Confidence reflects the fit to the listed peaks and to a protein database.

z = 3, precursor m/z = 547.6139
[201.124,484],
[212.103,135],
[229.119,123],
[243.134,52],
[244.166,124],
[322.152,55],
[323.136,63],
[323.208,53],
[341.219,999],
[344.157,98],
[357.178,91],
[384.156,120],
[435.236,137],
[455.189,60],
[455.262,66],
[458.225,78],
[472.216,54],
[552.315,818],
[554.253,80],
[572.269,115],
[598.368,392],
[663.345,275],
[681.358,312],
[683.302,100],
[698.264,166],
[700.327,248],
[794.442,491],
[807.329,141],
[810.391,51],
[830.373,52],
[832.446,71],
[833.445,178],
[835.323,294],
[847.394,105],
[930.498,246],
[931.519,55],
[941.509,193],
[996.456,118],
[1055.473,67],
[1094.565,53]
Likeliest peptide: DLQTNQFLEPNPPK - confident, 99%
Modifications: none
Monoisotopic mass: 1639.8206 Da
Cleavages seen: 11 of 13
Taxon: Saccharomyces cerevisiae
Order not shown by the fragments: D1-L2, P13-K14
Matched peaks: 244.166 is y2, 341.219 is y3, 455.262 is y4, 552.315 is y5, 681.358 is y6, 794.442 is y7, 941.509 is y8, 229.119 is b2, 357.178 is b3, 458.225 is b4, 572.269 is b5, 700.327 is b6, 847.394 is b7, 323.208 is y3-H2O, 663.345 is y6-H2O, 554.253 is b5-H2O, 683.302 is b6-NH3, 830.373 is b7-NH3, 201.124 is a2, 212.103 is PN internal, 243.134 is LE internal, 344.157 is QTN internal, 472.216 is QTNQ internal

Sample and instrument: In terms of species, the sample is from Saccharomyces cerevisiae. Sample details: material: affinity pull-down eluate. The protein sample was treated with trypsin for digestion. Which instrument? Orbitrap Fusion Lumos. The software merged each recognised isotope cluster into one peak at charge 1.